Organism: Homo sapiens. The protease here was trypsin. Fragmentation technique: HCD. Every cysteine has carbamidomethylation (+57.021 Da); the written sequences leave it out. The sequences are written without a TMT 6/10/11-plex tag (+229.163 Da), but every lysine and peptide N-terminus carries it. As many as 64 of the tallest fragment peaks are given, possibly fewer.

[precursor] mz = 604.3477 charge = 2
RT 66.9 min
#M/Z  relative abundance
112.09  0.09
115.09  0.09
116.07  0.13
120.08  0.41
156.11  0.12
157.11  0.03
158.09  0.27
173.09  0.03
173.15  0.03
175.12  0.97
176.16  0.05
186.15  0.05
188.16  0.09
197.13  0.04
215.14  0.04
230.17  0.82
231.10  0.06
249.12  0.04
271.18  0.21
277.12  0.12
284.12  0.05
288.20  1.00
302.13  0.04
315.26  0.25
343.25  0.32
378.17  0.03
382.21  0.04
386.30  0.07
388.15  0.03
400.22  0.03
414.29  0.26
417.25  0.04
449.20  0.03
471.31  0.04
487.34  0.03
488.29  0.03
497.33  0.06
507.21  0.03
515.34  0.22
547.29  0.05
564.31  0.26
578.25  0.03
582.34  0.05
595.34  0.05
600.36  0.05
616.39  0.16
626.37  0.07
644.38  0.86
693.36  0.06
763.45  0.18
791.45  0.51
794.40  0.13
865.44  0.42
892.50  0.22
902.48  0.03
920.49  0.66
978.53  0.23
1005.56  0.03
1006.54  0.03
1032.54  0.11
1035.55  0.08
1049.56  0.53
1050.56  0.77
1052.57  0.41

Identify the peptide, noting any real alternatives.
LATEFELR
Estimated confidence: high, 99%

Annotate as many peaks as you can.
288.20 → y2+
175.12 → y1+
644.38 → b4+
230.17 → cleaved tag
920.49 → b6+
791.45 → b5+
865.44 → y7+
120.08 → imm F
343.25 → b1+
158.09 → y1-NH3+
564.31 → y4+
414.29 → b2+
315.26 → a1+
892.50 → a6+
515.34 → b3+
271.18 → y2-NH3+
763.45 → a5+
616.39 → a4+
794.40 → y6+
277.12 → internal EF
112.09 → imm R-NH3
386.30 → a2+
626.37 → b4-H2O+
497.33 → b3-H2O+
231.10 → internal TE
693.36 → y5+
595.34 → precursor-H2O++
547.29 → y4-NH3+
284.12 → internal ATE-H2O
302.13 → internal ATE
249.12 → internal EF-CO
417.25 → y3+
902.48 → b6-H2O+
157.11 → y1-H2O+
507.21 → internal TEFE
378.17 → internal TEF
400.22 → y3-NH3+
487.34 → a3+
173.09 → internal AT
449.20 → internal ATEF

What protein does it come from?
CCR4-NOT transcription complex subunit 1 (CNOT1, A5YKK6), residues 1523 to 1530.

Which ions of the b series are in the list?
b1, b2, b3, b4, b5 and b6.